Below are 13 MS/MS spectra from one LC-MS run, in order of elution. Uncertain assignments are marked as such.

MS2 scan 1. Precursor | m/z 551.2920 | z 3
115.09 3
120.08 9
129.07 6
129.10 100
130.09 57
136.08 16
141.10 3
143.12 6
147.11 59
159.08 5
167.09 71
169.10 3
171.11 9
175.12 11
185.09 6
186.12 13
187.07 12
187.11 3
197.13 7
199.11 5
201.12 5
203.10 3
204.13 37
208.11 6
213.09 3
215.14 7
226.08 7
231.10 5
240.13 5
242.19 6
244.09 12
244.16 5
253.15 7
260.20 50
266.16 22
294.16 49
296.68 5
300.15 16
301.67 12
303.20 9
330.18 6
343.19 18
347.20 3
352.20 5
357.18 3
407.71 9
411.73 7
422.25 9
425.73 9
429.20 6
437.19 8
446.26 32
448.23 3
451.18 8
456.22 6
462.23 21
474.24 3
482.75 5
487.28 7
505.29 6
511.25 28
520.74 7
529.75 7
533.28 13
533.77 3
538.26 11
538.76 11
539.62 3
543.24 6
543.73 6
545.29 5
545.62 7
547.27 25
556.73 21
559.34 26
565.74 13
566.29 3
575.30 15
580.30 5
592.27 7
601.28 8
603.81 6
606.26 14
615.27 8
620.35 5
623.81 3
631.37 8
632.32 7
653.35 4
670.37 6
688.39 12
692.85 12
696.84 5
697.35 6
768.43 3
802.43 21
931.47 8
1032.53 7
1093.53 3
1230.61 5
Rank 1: H[Carbamidomethyl]VKPTTENEIGEIK (65%); else [Carbamidomethyl]-HVKPTTENEIGEIK (10%)
Labelled peaks, assuming the first:
* 129.10 = y1-H2O
* 167.09 = a1
* 147.11 = y1
* 130.09 = y1-NH3
* 260.20 = y2
* 294.16 = b2
* 446.26 = y4
* 559.34 = y5
* 547.27 = b9++
* 266.16 = a2
* 802.43 = y7
* 300.15 = int. PTT
* 688.39 = y6
* 244.09 = int. EN
* 187.07 = int. GE
* 301.67 = b5-H2O++
* 538.76 = b9-NH3++
* 538.26 = b9-H2O++
* 425.73 = b7++
* 422.25 = b3
* 171.11 = int. IG
* 931.47 = y8
* 226.08 = int. EN-H2O
* 1032.53 = y9
* 632.32 = b11++
* 545.62 = parent-NH3+++
* 242.19 = y2-H2O
* 543.24 = int. PTTEN
* 185.09 = int. TT-H2O
* 697.35 = b12++ 13C
* 670.37 = y6-H2O
* 429.20 = int. PTTE
* 143.12 = int. IG-CO
* 603.81 = b10++
* 231.10 = int. TE
* 159.08 = int. GE-CO
* 545.29 = parent-H2O+++
* 482.75 = b8++
* 696.84 = b12++
* 352.20 = b6-H2O++
* 1230.61 = y11
* 199.11 = int. PT
* 620.35 = b5
* 474.24 = b8-NH3++
* 1093.53 = b9
* 203.10 = int. TT
* 357.18 = int. NEI
* 623.81 = b11-NH3++
* 213.09 = int. TE-H2O

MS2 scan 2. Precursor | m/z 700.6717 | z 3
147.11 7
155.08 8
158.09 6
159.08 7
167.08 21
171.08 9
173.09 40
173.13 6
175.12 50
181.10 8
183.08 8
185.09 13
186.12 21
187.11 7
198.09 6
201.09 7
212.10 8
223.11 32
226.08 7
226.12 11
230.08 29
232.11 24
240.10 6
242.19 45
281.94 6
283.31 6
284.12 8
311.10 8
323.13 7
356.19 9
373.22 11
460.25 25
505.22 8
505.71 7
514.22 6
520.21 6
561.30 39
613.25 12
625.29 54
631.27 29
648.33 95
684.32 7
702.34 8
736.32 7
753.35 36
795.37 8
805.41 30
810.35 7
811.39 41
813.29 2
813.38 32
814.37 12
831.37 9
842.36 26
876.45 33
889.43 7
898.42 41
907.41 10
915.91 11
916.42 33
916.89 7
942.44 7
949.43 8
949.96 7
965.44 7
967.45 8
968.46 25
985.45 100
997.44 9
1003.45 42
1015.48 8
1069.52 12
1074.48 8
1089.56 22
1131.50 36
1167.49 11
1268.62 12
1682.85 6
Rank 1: EATSGKQEPSVSSYSTSPTR at M+1 (99%)
Chemical formula: C86H139N25O36
Monoisotopic mass: 2097.9815 Da
Labelled peaks:
* 985.45 = y9
* 648.33 = y6
* 175.12 = y1
* 898.42 = y8
* 811.39 = y7
* 173.09 = a2
* 561.30 = y5
* 813.38 = b8-H2O
* 968.46 = y9-H2O 13C
* 460.25 = y4
* 186.12 = int. GK
* 167.08 = int. PS-H2O
* 185.09 = int. PS
* 373.22 = y3
* 997.44 = b10-H2O
* 356.19 = y3-NH3
* 702.34 = b7
* 183.08 = b2-H2O
* 967.45 = y9-H2O
* 284.12 = b3-H2O
* 1015.48 = b10
* 187.11 = int. SV
* 949.96 = y18++
* 201.09 = b2
* 684.32 = b7-H2O
* 158.09 = y1-NH3

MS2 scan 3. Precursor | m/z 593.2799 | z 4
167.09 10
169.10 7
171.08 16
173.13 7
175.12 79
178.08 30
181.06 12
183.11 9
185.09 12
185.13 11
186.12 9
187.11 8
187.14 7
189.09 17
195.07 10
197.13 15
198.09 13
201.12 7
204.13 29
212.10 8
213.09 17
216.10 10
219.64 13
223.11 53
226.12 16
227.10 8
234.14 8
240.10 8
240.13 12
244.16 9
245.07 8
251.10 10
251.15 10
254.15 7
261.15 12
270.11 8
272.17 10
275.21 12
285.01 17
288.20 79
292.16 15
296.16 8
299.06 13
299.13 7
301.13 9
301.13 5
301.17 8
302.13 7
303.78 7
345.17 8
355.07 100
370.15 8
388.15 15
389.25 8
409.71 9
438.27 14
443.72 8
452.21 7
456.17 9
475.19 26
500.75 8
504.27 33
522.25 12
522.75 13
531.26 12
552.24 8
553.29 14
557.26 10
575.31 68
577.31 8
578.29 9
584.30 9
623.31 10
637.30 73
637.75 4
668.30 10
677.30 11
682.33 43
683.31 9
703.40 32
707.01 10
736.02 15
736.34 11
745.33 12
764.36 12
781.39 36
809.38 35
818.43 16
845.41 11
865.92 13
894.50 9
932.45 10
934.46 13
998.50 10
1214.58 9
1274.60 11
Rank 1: YSSYHIKTDPDQDDKASEIR at M+2 (90%)
Chemical formula: C101H154N28O38
Monoisotopic mass: 2367.0979 Da
Labelled peaks:
* 175.12 = y1
* 288.20 = y2
* 637.30 = y11++
* 575.31 = y5
* 223.11 = a2
* 809.38 = y14++
* 504.27 = y4
* 703.40 = y6
* 475.19 = int. SSYH
* 818.43 = y7
* 865.92 = y15++
* 522.75 = y9-NH3++
* 934.46 = y16++
* 522.25 = y9-H2O++
* 745.33 = y13++
* 531.26 = y9++
* 736.34 = y13-H2O++
* 251.10 = b2
* 623.31 = y16+++
* 409.71 = y7++
* 456.17 = int. DPDQ
* 345.17 = int. KTD

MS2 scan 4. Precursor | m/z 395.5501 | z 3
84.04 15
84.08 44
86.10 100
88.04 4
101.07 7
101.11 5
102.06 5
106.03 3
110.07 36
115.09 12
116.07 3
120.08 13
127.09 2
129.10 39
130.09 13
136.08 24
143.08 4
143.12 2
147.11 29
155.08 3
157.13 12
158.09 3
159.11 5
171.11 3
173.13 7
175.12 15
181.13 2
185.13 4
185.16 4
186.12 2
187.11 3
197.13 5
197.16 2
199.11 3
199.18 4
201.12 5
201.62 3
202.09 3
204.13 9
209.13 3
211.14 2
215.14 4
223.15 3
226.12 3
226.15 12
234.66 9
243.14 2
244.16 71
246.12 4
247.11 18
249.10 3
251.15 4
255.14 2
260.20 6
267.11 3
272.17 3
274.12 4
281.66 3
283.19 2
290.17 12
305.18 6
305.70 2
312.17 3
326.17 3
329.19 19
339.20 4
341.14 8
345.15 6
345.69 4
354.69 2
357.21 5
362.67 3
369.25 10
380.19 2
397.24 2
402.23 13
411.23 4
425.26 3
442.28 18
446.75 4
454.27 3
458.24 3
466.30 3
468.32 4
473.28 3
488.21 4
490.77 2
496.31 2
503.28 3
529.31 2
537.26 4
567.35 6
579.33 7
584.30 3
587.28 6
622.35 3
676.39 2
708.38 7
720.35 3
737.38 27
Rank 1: QYALEHLGPR at M+1 (90%)
Chemical formula: C53H82N16O15
Monoisotopic mass: 1182.6146 Da
Labelled peaks:
* 86.10 = Imm-L/I
* 110.07 = Imm-H
* 136.08 = Imm-Y
* 329.19 = y3
* 442.28 = y4
* 84.04 = Imm-E-H2O
* 175.12 = y1
* 290.17 = y5++
* 579.33 = y5
* 708.38 = y6
* 101.07 = a1
* 587.28 = b5-H2O
* 345.15 = b3-H2O
* 102.06 = Imm-E
* 411.23 = y7++
* 446.75 = y8++
* 345.69 = y6-H2O++
* 274.12 = b2-H2O
* 362.67 = b6-H2O++
* 272.17 = y2
* 312.17 = y3-NH3
* 458.24 = b4-H2O
* 158.09 = y1-NH3
* 255.14 = y2-NH3
* 380.19 = int. LEH
* 354.69 = y6++

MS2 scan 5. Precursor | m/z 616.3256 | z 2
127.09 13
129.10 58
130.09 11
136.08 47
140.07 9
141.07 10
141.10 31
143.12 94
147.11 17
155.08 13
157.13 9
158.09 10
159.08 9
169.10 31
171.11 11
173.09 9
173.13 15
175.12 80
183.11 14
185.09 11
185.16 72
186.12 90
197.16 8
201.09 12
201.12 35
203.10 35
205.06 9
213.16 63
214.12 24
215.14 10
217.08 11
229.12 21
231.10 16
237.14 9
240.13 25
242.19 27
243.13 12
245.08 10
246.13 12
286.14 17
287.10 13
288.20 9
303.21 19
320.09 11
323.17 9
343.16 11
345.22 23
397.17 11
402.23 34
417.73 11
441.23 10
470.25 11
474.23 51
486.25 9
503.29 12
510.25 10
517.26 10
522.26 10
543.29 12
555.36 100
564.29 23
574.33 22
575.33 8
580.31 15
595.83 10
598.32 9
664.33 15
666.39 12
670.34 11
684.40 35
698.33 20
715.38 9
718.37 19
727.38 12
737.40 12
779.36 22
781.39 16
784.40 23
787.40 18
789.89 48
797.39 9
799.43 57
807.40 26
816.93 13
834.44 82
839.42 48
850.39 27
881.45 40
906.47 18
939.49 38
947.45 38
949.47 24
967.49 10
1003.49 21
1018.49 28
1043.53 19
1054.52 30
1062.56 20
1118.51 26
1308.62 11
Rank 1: LVAPADFDGPTK at M+1 (99%)
Chemical formula: C56H87N13O18
Monoisotopic mass: 1229.6292 Da
Labelled peaks:
* 185.16 = a2
* 213.16 = b2
* 129.10 = y1-H2O
* 474.23 = y9++
* 947.45 = y9
* 402.23 = y4
* 1018.49 = y10
* 850.39 = y8
* 779.36 = y7
* 147.11 = y1
* 664.33 = y6
* 130.09 = y1-NH3
* 517.26 = y5

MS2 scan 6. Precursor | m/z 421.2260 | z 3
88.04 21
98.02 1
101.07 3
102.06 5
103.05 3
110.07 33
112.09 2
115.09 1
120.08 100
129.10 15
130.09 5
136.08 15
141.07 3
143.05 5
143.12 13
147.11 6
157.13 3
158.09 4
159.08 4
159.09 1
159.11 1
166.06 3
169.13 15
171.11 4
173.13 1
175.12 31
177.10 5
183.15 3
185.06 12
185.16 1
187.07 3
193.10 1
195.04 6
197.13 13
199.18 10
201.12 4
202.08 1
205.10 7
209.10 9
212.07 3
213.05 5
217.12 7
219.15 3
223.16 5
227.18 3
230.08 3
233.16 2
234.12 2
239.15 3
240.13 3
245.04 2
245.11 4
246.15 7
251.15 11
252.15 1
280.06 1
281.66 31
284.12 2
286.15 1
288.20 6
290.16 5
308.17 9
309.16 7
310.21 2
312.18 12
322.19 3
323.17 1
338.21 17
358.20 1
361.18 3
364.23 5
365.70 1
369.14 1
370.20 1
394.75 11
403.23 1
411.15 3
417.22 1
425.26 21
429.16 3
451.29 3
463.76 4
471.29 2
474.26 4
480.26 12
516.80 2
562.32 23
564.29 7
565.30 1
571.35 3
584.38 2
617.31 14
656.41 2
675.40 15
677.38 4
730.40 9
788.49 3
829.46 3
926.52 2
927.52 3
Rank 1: FGEPVIHGFTR at M+2 (99%)
Chemical formula: C59H86N16O15
Monoisotopic mass: 1258.6459 Da
Labelled peaks:
* 120.08 = Imm-F
* 110.07 = Imm-H
* 175.12 = y1
* 617.31 = y5
* 480.26 = y4
* 730.40 = y6
* 308.17 = int. IHG
* 205.10 = b2
* 309.16 = y5++
* 102.06 = Imm-E
* 177.10 = a2
* 463.76 = y8++
* 158.09 = y1-NH3
* 829.46 = y7
* 927.52 = y8 13C
* 112.09 = Imm-R-NH3
* 926.52 = y8
* 310.21 = int. PVI
* 284.12 = int. GEP
* 365.70 = y6++

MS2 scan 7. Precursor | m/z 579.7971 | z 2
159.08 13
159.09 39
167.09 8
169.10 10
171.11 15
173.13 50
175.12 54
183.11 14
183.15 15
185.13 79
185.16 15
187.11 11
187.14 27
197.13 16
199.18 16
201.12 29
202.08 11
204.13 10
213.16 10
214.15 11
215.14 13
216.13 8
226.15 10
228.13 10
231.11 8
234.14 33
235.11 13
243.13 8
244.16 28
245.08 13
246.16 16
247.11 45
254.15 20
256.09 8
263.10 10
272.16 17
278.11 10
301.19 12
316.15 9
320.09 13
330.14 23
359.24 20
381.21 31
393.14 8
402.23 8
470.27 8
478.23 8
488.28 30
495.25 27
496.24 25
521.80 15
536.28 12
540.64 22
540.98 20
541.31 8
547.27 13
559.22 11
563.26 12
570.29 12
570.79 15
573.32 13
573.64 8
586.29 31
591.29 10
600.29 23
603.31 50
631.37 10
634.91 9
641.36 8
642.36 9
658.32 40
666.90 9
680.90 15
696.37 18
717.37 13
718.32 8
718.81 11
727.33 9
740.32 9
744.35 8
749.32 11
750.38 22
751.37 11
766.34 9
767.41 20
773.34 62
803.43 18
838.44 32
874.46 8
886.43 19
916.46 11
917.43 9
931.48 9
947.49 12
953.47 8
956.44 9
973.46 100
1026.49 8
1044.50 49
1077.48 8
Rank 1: IASLDYNFSK at M+1 (99%)
Chemical formula: C53H80N12O17
Monoisotopic mass: 1156.5764 Da
Labelled peaks:
* 973.46 = y8
* 185.13 = b2
* 773.34 = y6
* 1044.50 = y9
* 658.32 = y5
* 234.14 = y2
* 381.21 = y3
* 244.16 = a3
* 495.25 = y4
* 254.15 = b3-H2O
* 886.43 = y7
* 272.16 = b3
* 570.79 = parent-H2O++ 13C
* 570.29 = parent-H2O++
* 316.15 = int. SLD
* 393.14 = int. DYN
* 478.23 = y4-NH3
* 216.13 = y2-H2O

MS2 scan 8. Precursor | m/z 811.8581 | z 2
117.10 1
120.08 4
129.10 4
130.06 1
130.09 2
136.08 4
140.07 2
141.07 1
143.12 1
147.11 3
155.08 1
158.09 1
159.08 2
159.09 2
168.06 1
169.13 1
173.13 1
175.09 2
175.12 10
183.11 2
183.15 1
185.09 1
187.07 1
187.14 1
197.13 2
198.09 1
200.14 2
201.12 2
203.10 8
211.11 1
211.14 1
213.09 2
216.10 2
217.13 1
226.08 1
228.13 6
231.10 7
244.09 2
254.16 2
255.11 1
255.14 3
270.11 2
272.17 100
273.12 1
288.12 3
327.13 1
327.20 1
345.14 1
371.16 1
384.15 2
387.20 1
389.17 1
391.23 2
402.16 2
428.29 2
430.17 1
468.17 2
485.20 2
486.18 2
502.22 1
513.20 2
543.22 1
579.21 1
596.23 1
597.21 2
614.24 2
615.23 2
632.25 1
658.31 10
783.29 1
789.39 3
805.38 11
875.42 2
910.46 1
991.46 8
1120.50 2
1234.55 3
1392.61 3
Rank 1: TEGTNEWFGVDDPR (99%)
Chemical formula: C70H99N19O26
Monoisotopic mass: 1621.7009 Da
Precursor error: +0.5 ppm
Labelled peaks:
* 272.17 = y2
* 805.38 = y7
* 658.31 = y6
* 175.12 = y1
* 991.46 = y8
* 203.10 = a2
* 231.10 = b2
* 120.08 = Imm-F
* 255.14 = y2-NH3
* 288.12 = b3
* 1234.55 = y10
* 1392.61 = y12
* 159.09 = Imm-W
* 1120.50 = y9
* 486.18 = b5-NH3
* 614.24 = b6-H2O
* 216.10 = int. TN
* 244.09 = int. NE
* 159.08 = int. GT
* 402.16 = int. EGTN
* 213.09 = b2-H2O
* 270.11 = b3-H2O
* 615.23 = b6-NH3
* 254.16 = y2-H2O
* 485.20 = b5-H2O
* 371.16 = b4-H2O
* 327.13 = int. TNE-H2O
* 141.07 = int. GT-H2O
* 387.20 = y3
* 158.09 = y1-NH3
* 632.25 = b6
* 273.12 = int. GTN
* 502.22 = y4
* 226.08 = int. NE-H2O
* 345.14 = int. TNE
* 198.09 = int. TN-H2O
* 389.17 = b4
* 430.17 = int. NEW
* 187.07 = int. EG
* 255.11 = int. GTN-H2O

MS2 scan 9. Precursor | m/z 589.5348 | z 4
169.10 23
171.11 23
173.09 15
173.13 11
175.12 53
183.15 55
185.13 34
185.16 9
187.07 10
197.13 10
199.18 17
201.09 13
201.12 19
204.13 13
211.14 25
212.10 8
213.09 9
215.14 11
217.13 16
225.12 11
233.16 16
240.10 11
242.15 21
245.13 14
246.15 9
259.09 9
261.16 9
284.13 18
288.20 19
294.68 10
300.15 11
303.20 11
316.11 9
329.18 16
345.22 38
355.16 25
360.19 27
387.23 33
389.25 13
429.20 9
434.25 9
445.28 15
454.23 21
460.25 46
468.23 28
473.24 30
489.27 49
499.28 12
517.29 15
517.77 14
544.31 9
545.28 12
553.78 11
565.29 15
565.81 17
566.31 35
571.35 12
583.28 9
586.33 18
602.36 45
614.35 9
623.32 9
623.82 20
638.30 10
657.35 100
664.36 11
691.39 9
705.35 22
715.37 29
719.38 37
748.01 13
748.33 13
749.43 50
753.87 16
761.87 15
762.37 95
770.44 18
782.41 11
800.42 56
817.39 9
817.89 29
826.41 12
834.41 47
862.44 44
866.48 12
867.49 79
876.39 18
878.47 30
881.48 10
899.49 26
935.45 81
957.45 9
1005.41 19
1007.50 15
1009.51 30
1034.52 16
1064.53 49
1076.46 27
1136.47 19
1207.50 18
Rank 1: LAEQAERFDEMVTDMKDVAR at M+1 (99%)
Chemical formula: C98H160N28O35S2
Monoisotopic mass: 2353.1042 Da
Labelled peaks:
* 935.45 = y8
* 175.12 = y1
* 834.41 = y7
* 460.25 = y4
* 345.22 = y3
* 719.38 = y6
* 185.13 = b2
* 473.24 = b8++
* 468.23 = y8++
* 360.19 = y6++
* 1034.52 = y9
* 517.77 = y9++
* 294.68 = y5++
* 638.30 = y16+++
* 246.15 = y2
* 583.28 = y10++

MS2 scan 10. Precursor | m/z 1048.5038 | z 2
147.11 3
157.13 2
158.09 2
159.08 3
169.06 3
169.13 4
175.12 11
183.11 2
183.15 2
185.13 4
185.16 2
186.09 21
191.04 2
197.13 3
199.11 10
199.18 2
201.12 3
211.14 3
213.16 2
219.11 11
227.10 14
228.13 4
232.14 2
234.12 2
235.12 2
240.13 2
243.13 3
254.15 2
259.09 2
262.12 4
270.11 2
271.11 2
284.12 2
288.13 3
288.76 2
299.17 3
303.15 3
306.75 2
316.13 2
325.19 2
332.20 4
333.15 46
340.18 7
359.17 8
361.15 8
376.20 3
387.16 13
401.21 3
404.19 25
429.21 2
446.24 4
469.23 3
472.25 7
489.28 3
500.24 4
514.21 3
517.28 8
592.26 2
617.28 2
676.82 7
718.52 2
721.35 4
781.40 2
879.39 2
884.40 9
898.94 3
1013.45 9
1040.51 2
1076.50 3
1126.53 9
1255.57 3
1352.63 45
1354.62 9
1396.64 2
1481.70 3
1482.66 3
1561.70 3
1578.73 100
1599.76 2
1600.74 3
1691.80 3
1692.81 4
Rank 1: ANFALPEPEIEYSTETQR at M+1 (99%)
Chemical formula: C92H139N23O33
Monoisotopic mass: 2093.9906 Da
Labelled peaks:
* 1578.73 = y13
* 333.15 = b3
* 1352.63 = y11
* 404.19 = b4
* 186.09 = b2
* 227.10 = int. PE
* 387.16 = b4-NH3
* 175.12 = y1
* 219.11 = int. FA
* 199.11 = int. PE-CO
* 1126.53 = y9
* 1013.45 = y8
* 884.40 = y7
* 517.28 = b5
* 676.82 = y11++
* 340.18 = int. LPE
* 721.35 = y6
* 262.12 = int. NF
* 446.24 = int. NFAL
* 332.20 = int. FAL
* 500.24 = b5-NH3
* 185.13 = int. AL
* 376.20 = a4
* 489.28 = a5
* 1561.70 = y13-NH3
* 211.14 = int. LP
* 1255.57 = y10
* 243.13 = int. EI
* 469.23 = int. EPEI
* 169.06 = b2-NH3
* 183.15 = int. LP-CO
* 234.12 = int. NF-CO
* 157.13 = int. AL-CO
* 316.13 = b3-NH3
* 158.09 = a2
* 617.28 = y5-NH3

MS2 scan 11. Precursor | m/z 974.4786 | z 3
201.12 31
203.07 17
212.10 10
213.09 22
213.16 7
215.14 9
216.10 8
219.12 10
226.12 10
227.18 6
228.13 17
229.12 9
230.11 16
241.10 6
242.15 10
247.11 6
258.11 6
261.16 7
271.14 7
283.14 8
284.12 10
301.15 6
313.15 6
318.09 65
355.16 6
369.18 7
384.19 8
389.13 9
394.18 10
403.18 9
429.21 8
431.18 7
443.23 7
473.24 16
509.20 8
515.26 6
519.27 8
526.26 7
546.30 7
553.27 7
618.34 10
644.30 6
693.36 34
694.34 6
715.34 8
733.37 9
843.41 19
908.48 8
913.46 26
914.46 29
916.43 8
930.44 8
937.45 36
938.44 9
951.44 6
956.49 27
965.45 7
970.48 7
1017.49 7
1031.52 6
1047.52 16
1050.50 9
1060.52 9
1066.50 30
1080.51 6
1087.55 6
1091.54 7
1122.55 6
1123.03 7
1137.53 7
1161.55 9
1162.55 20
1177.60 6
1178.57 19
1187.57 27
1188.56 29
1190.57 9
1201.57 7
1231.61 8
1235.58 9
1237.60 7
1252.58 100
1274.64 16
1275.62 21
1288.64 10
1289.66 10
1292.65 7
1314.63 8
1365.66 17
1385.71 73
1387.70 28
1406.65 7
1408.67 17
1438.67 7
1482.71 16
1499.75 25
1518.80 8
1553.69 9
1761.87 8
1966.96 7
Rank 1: SDDIASAAQAASAYVNPGPFEQAIGEGKR at M+1 (90%)
Chemical formula: C125H194N36O45
Monoisotopic mass: 2919.3999 Da
Labelled peaks:
* 1385.71 = y13
* 318.09 = b3
* 693.36 = y13++
* 1499.75 = y14
* 1408.67 = y28-NH3++
* 203.07 = b2
* 1482.71 = y14-NH3
* 230.11 = int. ASA
* 242.15 = int. AIG
* 212.10 = int. ASA-H2O
* 403.18 = a4
* 1761.87 = y16
* 1201.57 = y24-NH3++
* 271.14 = int. AAQ
* 970.48 = y9-NH3
* 546.30 = y5
* 431.18 = b4
* 301.15 = int. ASAA
* 1031.52 = y20++
* 1122.55 = y22-NH3++

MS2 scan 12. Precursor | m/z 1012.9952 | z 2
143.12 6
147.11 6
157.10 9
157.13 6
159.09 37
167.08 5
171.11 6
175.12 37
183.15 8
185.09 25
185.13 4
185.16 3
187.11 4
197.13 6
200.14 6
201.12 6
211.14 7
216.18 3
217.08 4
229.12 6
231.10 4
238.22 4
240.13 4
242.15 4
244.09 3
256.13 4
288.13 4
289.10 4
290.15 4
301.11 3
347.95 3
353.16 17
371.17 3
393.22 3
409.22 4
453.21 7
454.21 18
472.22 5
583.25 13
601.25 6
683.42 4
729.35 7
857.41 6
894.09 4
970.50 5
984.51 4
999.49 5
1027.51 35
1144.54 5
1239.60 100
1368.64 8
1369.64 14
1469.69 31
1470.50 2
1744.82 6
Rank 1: ALPSWTEPDGLQYLYDR at M+1 (99%)
Chemical formula: C93H134N22O29
Monoisotopic mass: 2022.9687 Da
Labelled peaks:
* 1239.60 = y10
* 175.12 = y1
* 159.09 = Imm-W
* 1027.51 = y8
* 1469.69 = y12
* 185.09 = int. PS
* 1369.64 = y11 13C
* 157.10 = int. PS-CO
* 1368.64 = y11
* 183.15 = int. LP-CO
* 453.21 = y3
* 729.35 = y5
* 211.14 = int. LP
* 143.12 = int. GL-CO
* 157.13 = a2
* 171.11 = int. GL
* 857.41 = y6
* 472.22 = int. PSWT
* 167.08 = int. PS-H2O
* 970.50 = y7
* 242.15 = int. LQ
* 185.13 = b2
* 231.10 = int. TE
* 290.15 = y2
* 288.13 = int. WT

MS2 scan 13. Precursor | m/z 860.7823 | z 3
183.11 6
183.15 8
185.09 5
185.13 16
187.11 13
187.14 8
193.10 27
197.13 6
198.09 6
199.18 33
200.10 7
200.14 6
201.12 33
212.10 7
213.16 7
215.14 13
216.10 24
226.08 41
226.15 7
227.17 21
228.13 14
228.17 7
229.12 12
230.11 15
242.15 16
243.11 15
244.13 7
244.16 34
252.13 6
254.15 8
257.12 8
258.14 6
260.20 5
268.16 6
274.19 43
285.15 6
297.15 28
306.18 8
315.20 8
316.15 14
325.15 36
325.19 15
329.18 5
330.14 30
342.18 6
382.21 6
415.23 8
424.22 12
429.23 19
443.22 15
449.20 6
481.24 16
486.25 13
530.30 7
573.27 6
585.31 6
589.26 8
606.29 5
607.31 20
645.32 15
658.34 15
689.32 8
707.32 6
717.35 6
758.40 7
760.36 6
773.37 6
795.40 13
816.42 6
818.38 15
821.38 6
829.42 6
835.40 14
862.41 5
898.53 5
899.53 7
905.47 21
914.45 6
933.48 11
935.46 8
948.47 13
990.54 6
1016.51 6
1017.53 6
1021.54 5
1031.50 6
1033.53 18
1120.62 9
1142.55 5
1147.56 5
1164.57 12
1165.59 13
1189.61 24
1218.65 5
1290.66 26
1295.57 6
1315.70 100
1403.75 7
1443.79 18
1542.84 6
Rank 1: [Carbamidomethyl]-TGGGLYTAGLTQLTGVQFLDNTAPK (70%)
Labelled peaks:
* 244.16 = y2
* 330.14 = b4
* 1290.66 = b13
* 1189.61 = y11
* 216.10 = b2
* 905.47 = y8
* 1033.53 = y9
* 242.15 = int. AGL
* 443.22 = b5
* 645.32 = y6
* 230.11 = int. TAG
* 835.40 = b9
* 228.13 = int. GGL
* 948.47 = b10
* 315.20 = y3
* 689.32 = b7-H2O
* 415.23 = a5
* 530.30 = y5
* 226.15 = y2-H2O
* 1403.75 = y13
* 212.10 = int. TAG-H2O
* 758.40 = y7
* 1031.50 = b11-H2O
* 258.14 = int. TGV
* 1016.51 = y9-NH3
* 707.32 = b7
* 285.15 = int. GVQ
* 198.09 = b2-H2O
* 760.36 = b8-H2O
* 606.29 = b6

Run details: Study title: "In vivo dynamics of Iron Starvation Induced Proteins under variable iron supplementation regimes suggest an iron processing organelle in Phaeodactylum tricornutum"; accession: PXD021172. Biological source: Phaeodactylum tricornutum. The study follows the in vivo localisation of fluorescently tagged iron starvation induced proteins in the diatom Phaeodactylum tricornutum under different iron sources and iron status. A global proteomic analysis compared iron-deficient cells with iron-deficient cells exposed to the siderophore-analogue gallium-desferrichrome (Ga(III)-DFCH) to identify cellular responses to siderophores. The sample: material: cells. Protease: trypsin. Which instrument? Q Exactive Plus.